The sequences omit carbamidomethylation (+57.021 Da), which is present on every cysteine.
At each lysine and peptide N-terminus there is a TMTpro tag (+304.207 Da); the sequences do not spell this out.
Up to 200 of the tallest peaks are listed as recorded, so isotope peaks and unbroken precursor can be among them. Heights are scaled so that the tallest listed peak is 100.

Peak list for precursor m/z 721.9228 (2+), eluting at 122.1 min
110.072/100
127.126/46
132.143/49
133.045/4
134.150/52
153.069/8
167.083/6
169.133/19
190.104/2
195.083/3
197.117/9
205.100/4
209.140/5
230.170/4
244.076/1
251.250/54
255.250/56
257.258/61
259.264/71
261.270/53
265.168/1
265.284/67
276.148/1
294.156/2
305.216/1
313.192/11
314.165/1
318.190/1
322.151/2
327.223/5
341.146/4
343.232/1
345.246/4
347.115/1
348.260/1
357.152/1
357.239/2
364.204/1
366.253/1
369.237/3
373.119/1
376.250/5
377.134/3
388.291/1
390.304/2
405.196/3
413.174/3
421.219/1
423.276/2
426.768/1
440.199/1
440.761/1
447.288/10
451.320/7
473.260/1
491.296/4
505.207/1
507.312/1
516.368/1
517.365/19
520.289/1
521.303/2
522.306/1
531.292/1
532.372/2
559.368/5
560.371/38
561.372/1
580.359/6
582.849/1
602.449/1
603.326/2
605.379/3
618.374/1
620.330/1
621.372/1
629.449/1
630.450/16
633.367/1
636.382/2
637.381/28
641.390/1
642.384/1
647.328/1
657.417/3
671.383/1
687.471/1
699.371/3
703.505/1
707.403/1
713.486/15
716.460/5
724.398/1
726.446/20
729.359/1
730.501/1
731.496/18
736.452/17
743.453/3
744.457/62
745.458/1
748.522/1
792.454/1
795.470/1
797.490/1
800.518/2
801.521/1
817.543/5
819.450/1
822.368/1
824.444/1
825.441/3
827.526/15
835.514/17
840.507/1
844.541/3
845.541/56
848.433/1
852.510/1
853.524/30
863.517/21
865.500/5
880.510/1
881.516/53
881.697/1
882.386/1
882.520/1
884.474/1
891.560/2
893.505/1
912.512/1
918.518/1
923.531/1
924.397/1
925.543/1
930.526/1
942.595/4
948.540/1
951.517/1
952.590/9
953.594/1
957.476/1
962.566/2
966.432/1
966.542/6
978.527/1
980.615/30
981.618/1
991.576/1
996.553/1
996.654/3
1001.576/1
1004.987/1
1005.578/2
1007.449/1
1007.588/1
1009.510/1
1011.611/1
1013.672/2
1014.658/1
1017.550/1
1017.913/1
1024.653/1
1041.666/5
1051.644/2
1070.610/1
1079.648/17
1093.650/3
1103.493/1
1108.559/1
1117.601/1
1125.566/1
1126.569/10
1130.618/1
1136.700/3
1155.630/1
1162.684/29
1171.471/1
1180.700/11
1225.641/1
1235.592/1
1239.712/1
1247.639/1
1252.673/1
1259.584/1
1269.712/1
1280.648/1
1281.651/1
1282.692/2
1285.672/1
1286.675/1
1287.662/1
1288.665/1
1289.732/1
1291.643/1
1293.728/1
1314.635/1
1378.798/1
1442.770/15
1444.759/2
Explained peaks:
mz,ion
996.553,y9
376.250,b1 +A
447.288,b2 +A
560.371,b3 +L
657.417,b4 +P
744.457,b5 +S
881.516,b6 +H
1079.648,b8 +VV
1180.700,b9 +T
726.446,b5-H2O
962.566,b7-H2O
1162.684,b9-H2O
1293.728,b10-H2O
348.260,a1
532.372,a3
716.460,a5
853.524,a6
322.151,internal-PSH
421.219,internal-PSHV
520.289,internal-PSHVV
110.072,imm H
305.216,intact tag
127.126,tag reporter
132.143,tag reporter
134.150,tag reporter
561.372,b3 13C
745.458,b5 13C
882.520,b6 13C
Putative peptide: AALPSHVVTML
How sure: very high, 99%
Alternatives: nothing close
Precursor error: +1.6 ppm
Share of listed intensity explained: 37%
Bond coverage: 8 of 10
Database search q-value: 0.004
Residues the ladder does not order: M10-L11

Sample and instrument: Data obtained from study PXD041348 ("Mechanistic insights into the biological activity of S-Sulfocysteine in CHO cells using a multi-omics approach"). The material is from Cricetulus griseus. Sample details: run type: fraction series; strain: CHO-K1 GS; material: cells; extract: tryptic peptides, high pH reversed-phase fraction; fraction: fraction 3. Peptides were produced with trypsin as the protease. Which instrument? timsTOF Pro.